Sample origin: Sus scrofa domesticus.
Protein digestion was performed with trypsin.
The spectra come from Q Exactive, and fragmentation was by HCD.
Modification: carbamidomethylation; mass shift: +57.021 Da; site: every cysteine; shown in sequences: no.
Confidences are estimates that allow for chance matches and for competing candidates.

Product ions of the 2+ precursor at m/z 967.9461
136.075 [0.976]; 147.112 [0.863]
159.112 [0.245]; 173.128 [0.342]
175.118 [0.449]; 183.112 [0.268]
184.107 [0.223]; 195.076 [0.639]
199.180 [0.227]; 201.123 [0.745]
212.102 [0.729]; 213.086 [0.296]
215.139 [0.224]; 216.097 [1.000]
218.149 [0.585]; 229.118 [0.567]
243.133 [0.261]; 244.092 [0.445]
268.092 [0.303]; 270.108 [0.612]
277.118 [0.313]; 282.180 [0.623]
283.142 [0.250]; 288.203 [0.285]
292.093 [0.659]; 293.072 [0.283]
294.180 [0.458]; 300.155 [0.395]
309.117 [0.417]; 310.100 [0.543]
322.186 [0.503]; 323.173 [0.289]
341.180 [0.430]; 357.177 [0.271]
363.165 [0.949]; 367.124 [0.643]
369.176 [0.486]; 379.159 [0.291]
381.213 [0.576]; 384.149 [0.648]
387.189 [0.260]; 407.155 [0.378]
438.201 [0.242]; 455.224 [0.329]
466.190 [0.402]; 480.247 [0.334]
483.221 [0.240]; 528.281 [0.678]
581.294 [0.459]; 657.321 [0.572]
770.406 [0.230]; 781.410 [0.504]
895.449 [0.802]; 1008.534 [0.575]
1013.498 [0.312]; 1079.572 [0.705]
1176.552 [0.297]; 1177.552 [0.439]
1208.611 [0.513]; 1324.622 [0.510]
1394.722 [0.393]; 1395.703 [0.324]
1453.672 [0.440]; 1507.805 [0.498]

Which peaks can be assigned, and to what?
136.075 [imm Y] | 147.112 [y1] | 184.107 [a2] | 195.076 [b2-NH3] | 201.123 [y2-NH3] | 212.102 [b2] | 218.149 [y2] | 270.108 [int PDG] | 309.117 [b3-H2O] | 310.100 [b3-NH3] | 357.177 [int NEI] | 367.124 [b4-NH3] | 369.176 [int PDGV] | 381.213 [y3] | 384.149 [b4] | 407.155 [int YNE] | 455.224 [a5] | 466.190 [b5-NH3] | 483.221 [b5] | 528.281 [y4] | 657.321 [y5] | 770.406 [y6] | 1013.498 [y8] | 1176.552 [y9]

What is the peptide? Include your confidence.
NPDGVEFYNEIEFYAK
Estimated probability: 99%
Competing matches: -

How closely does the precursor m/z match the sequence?
Calculation gives m/z 967.9440, hence an error of +2.2 ppm.

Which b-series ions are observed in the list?
b2, b4 and b5.

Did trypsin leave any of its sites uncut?
No site was missed.